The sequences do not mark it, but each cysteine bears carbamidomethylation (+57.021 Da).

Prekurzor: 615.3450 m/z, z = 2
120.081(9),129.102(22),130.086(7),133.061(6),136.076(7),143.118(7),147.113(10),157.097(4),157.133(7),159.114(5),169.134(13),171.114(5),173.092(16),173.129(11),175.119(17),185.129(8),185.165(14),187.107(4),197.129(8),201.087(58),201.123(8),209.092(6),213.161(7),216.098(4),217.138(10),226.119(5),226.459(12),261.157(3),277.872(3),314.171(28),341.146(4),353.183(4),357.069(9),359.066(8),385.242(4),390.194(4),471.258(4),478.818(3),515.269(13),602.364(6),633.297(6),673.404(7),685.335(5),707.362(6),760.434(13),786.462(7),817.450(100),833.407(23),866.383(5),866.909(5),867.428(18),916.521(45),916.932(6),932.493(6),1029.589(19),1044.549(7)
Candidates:
* AELVGSANTLVR (prob. 0.99)
Mods: none
Calculated monoisotopic mass: 1228.6776 Da
Precursor mass error: -1.7 ppm
Assignments: 129.10 = internal-VG-CO | 157.10 = internal-VG | 173.09 = a2+ | 175.12 = y1+ | 185.17 = internal-LV-CO | 201.09 = b2+ | 213.16 = internal-LV | 216.10 = internal-NT | 314.17 = b3+ | 602.36 = y5+ | 673.40 = y6+ | 760.43 = y7+ | 817.45 = y8+ | 916.52 = y9+ | 1029.59 = y10+

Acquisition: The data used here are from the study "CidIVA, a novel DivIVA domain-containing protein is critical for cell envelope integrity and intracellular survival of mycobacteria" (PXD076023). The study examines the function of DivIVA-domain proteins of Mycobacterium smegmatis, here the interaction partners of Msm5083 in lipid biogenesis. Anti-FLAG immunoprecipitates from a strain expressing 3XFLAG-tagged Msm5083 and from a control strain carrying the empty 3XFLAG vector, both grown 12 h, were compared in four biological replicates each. Sample details: organism: Mycobacterium smegmatis; material: cell lysate immunoprecipitate; treatment: anti-FLAG pull-down; time: 12 h growth. Digested with trypsin. Spectra from orbitrap, fragmentation method HCD.